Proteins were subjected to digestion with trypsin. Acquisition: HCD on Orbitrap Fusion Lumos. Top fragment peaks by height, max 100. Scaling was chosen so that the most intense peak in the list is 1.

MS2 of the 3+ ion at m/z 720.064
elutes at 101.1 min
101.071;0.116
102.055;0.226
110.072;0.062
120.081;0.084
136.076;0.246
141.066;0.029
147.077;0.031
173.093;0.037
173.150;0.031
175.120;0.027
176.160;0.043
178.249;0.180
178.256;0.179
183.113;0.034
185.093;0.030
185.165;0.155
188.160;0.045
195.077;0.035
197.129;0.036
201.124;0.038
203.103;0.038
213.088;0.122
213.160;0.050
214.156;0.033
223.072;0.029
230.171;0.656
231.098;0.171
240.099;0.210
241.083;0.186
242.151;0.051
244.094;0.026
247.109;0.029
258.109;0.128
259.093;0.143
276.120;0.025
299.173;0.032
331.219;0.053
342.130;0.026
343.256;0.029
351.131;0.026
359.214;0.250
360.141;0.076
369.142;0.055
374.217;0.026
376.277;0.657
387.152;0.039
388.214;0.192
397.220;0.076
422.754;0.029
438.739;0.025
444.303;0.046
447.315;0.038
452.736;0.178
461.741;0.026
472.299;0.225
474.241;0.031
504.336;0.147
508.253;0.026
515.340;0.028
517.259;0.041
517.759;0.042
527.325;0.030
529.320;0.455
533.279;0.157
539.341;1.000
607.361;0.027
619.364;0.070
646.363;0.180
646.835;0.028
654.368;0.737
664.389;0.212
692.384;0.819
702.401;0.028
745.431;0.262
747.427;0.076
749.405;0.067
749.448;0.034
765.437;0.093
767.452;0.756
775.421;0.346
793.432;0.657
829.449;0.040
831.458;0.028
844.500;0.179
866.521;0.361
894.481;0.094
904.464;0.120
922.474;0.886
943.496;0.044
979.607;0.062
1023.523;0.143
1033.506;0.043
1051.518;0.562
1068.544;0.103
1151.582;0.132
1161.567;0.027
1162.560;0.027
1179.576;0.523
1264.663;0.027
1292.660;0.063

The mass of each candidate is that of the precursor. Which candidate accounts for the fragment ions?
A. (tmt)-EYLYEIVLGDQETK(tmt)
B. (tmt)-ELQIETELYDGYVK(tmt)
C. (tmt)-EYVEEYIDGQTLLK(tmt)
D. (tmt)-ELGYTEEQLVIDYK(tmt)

The answer is D. Matched b and y ion counts: 2 for A, 3 for B, 2 for C and 15 for D.

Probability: 99%
Assignments: 101.071 immonium Q; 102.055 immonium E; 136.076 immonium Y; 185.165 internal LV-CO; 203.103 internal TE-CO; 213.088 internal TE-H2O; 213.160 internal LV; 214.156 internal QL-CO; 230.171 intact tag; 231.098 internal TE; 240.099 internal EQ-H2O; 241.083 internal EE-H2O; 242.151 internal QL; 258.109 internal EQ; 259.093 internal EE; 331.219 a_1; 342.130 internal TEE-H2O; 359.214 b_1; 360.141 internal TEE; 369.142 internal EEQ-H2O; 376.277 y_1; 387.152 internal EEQ; 444.303 a_2; 472.299 b_2; 529.320 b_3; 539.341 y_2; 654.368 y_3; 664.389 a_4; 692.384 b_4; 749.448 y_4-H2O; 765.437 a_5; 767.452 y_4; 775.421 b_5-H2O; 793.432 b_5; 866.521 y_5; 894.481 a_6; 904.464 b_6-H2O; 922.474 b_6; 979.607 y_6; 1023.523 a_7; 1033.506 b_7-H2O; 1051.518 b_7; 1151.582 a_8; 1161.567 b_8-H2O; 1162.560 b_8-NH3; 1179.576 b_8; 1264.663 a_9; 1292.660 b_9